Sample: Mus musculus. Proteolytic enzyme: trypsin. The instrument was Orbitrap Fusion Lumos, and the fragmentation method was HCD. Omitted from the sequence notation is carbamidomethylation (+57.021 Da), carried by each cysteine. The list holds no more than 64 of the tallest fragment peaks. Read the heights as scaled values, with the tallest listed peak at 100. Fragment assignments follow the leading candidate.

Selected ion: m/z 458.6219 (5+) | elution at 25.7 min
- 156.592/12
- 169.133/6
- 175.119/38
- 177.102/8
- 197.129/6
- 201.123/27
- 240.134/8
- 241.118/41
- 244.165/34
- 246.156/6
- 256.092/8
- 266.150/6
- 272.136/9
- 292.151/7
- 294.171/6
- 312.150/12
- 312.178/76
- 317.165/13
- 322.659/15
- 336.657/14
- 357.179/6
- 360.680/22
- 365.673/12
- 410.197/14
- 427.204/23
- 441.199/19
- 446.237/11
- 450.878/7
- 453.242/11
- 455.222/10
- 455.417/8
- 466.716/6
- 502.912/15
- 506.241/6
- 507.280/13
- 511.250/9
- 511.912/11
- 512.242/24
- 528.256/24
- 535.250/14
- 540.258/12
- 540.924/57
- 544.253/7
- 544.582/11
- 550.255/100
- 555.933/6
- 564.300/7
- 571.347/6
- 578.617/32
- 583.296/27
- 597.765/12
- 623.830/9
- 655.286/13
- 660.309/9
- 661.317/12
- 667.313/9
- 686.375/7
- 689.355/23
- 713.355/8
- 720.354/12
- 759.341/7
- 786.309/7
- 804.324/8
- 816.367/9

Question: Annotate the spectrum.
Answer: y1 +R 175.12, y2 +H 312.18, y2 2+ 156.59, y3 +D 427.20, y4 +T 528.26, b2 +DR 272.14, b5 2+ +DRE 336.66, b7 2+ +PY 466.72, b8 2+ +F 540.26, b9 2+ +D 597.77, b10 3+ +R 450.88, b12 3+ +PS 512.24, b13 3+ +N 550.26, b5-NH3 655.29, b12-NH3 2+ 759.34, b13-NH3 2+ 816.37, precursor-NH3 5+ 455.22

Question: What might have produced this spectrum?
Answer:
1. DRDREPYFDRPSNITDHR - 0.99

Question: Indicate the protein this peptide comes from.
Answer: YLP motif-containing protein 1 (Ylpm1, Q9R0I7), residues 931 to 948.